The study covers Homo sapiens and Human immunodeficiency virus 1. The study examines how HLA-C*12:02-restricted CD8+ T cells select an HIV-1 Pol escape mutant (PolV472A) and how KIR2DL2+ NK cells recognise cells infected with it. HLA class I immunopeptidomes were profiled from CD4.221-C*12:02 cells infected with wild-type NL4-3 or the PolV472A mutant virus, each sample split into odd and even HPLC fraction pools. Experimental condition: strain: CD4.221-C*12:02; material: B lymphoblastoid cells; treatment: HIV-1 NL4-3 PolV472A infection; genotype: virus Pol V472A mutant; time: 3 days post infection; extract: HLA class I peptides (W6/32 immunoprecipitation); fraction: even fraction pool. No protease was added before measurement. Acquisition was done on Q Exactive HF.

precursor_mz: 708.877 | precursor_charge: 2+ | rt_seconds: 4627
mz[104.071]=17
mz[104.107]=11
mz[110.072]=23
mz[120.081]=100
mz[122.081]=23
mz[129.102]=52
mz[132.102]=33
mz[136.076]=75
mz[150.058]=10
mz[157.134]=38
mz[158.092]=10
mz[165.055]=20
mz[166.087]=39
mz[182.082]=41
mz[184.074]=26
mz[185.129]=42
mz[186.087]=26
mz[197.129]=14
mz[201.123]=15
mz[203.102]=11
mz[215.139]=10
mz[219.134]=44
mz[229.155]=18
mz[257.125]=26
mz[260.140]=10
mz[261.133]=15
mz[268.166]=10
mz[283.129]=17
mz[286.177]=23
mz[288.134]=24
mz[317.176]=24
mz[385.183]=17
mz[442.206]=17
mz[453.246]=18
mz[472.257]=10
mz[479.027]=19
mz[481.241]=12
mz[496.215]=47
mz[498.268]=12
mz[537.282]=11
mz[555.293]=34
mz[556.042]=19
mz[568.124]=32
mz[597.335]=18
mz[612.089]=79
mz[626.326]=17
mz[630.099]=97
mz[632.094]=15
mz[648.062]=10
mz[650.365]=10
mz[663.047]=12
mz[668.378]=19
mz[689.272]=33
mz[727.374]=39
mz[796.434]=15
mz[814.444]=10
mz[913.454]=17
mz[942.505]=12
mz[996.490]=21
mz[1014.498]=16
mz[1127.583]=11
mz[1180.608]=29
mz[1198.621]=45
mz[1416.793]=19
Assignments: y2 +LS at 219.134, b2 +LA at 185.129, b3 +T at 286.177, b4 +W at 472.257, b7 +TIQ at 814.444, b9 +GA at 942.505, b11 +AN at 1127.583, b12 +A at 1198.621, y2-H2O at 201.123, b3-H2O at 268.166, b5-H2O at 555.293, b6-H2O at 668.378, b7-H2O at 796.434, b12-H2O at 1180.608, a2 at 157.134, internal QGA at 257.125
Top candidate: LATWTIQGAANALS [99%]
Formula: C63H101N17O20
Backbone bonds with an ion: 7 of 13
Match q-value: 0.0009
Precursor neutral mass: 1415.739 Da